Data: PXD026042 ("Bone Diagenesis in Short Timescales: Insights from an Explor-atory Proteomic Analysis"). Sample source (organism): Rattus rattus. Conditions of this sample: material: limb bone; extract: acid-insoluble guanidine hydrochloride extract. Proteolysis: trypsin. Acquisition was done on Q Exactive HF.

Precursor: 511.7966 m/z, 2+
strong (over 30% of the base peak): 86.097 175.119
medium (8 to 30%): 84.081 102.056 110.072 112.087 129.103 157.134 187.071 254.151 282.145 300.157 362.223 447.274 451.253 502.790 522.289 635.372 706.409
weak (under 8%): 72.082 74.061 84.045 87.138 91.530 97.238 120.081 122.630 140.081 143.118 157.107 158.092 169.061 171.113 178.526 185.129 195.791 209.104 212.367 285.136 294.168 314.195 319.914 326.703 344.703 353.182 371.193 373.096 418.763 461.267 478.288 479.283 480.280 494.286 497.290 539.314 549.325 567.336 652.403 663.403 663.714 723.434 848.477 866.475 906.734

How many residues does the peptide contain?
The peptide has 9 residues.

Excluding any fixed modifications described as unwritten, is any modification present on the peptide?
None.

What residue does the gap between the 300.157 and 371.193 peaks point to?
A residue mass of 71.037, that of alanine (A), matches the observed gap of 71.036.

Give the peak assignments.
86.097: immonium L/I, 175.119: y1, 522.289: y4-NH3, 187.071: b2, 706.409: y6-NH3, 300.157: b3, 112.087: immonium R-NH3, 447.274: y8 2+, 110.072: immonium H, 282.145: b3-H2O, 635.372: y5-NH3, 502.790: prec-H2O 2+, 362.223: y6 2+, 157.134: IA-CO internal, 102.056: a1, 451.253: y3-NH3, 84.045: immonium E-H2O, 143.118: GI-CO internal, 723.434: y6, 371.193: b4, 169.061: b2-H2O, 314.195: y2-NH3, 418.763: y7 2+, 539.314: y4, 171.113: GI internal, 848.477: b8, 353.182: b4-H2O, 157.107: y1-H2O, 185.129: IA internal, 652.403: y5, 294.168: HR internal, 158.092: y1-NH3, 209.104: AH internal, 478.288: IAHR internal, 326.703: y5 2+

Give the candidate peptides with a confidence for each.
EGIAIAHRR (firm, 98%)